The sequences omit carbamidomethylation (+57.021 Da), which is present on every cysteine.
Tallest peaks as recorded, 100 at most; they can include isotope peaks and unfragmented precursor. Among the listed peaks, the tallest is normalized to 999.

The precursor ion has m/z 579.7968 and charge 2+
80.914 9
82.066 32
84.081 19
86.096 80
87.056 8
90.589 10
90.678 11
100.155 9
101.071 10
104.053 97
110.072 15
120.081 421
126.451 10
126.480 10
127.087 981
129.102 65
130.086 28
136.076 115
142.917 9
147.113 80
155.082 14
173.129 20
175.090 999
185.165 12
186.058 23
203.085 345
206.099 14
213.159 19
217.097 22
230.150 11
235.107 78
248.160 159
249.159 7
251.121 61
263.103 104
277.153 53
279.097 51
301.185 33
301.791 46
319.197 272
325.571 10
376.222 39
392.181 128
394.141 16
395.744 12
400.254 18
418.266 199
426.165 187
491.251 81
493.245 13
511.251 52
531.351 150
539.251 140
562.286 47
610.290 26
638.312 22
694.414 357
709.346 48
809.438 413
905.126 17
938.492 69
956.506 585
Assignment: AMFDYLVATK
Assignment confidence: 0.99
Modifications: none
Calculated monoisotopic mass: 1157.5791 Da
Explained intensity: 78%
Bond coverage: 8 of 9
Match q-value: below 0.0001
Taxon: Sordaria macrospora
Order not fixed by the main ion series: A1-M2
Interpreted peaks:
- a2, 175.090
- y8, 956.506
- imm(F), 120.081
- y7, 809.438
- y6, 694.414
- b2, 203.085
- y3, 319.197
- y4, 418.266
- FDY internal, 426.165
- y2, 248.160
- y5, 531.351
- FDYL internal, 539.251
- DYL internal, 392.181
- imm(Y), 136.076
- FD internal, 263.103
- imm(M), 104.053
- DYLV internal, 491.251
- y1, 147.113
- imm(L/I), 86.096
- FD-CO internal, 235.107
- y8-H2O, 938.492
- y1-H2O, 129.102
- YL internal, 277.153
- DY internal, 279.097
- YLV internal, 376.222
- y3-H2O, 301.185
- y1-NH3, 130.086
- LV internal, 213.159
- imm(K-NH3), 84.081
- y4-H2O, 400.254
- MFD internal, 394.141
- LV-CO internal, 185.165
- y2-H2O, 230.150
- YL-CO internal, 249.159

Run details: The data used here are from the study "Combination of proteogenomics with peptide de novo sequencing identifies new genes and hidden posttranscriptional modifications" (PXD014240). The sample is from Sordaria macrospora. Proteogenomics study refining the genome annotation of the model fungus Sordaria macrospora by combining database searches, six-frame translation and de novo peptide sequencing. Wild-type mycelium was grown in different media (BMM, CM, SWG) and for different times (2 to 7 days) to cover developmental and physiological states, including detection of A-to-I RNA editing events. Proteolysis: trypsin.